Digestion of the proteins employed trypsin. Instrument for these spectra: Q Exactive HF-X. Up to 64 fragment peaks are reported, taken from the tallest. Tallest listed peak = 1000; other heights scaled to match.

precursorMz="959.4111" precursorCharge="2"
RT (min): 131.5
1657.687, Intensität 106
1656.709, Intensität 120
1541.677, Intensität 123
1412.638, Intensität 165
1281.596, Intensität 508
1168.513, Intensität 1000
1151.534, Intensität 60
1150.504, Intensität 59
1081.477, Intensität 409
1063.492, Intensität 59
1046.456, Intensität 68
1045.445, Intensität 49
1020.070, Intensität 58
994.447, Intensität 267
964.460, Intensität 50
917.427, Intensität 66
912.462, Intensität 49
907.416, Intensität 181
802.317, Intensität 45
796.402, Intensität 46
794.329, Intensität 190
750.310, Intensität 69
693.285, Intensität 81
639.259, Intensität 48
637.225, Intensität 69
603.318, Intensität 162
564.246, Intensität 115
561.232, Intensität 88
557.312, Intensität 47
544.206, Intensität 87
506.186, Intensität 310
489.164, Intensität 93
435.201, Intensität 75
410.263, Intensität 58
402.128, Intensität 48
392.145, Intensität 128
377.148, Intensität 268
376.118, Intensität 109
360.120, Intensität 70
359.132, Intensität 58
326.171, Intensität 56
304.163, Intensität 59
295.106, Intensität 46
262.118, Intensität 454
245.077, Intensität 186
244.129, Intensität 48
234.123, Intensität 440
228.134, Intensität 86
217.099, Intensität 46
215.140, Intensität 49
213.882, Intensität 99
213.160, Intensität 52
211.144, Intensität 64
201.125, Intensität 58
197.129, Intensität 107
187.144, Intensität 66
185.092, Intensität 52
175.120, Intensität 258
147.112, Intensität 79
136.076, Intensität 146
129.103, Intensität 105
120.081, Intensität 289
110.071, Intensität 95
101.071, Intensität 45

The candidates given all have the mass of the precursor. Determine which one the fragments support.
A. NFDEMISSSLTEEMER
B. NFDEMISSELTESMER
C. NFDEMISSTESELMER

Option A, NFDEMISSSLTEEMER. b and y ions with a match: 19 for A, 15 for B and 15 for C.

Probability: 0.99
Assignments:
  120.081 immonium F
  175.120 y(1)
  187.144 int(LT-CO)
  197.129 int(LT-H2O)
  201.125 int(IS)
  215.140 int(LT)
  234.123 a(2)
  245.077 int(DE)
  262.118 b(2)
  304.163 y(2)
  359.132 b(3)-H2O
  360.120 b(3)-NH3
  376.118 int(DEM)
  377.148 b(3)
  392.145 int(FDE)
  435.201 y(3)
  489.164 b(4)-NH3
  506.186 b(4)
  564.246 y(4)
  637.225 b(5)
  693.285 y(5)
  750.310 b(6)
  794.329 y(6)
  907.416 y(7)
  994.447 y(8)
  1081.477 y(9)
  1150.504 y(10)-H2O
  1168.513 y(10)
  1281.596 y(11)
  1412.638 y(12)
  1541.677 y(13)
  1656.709 y(14)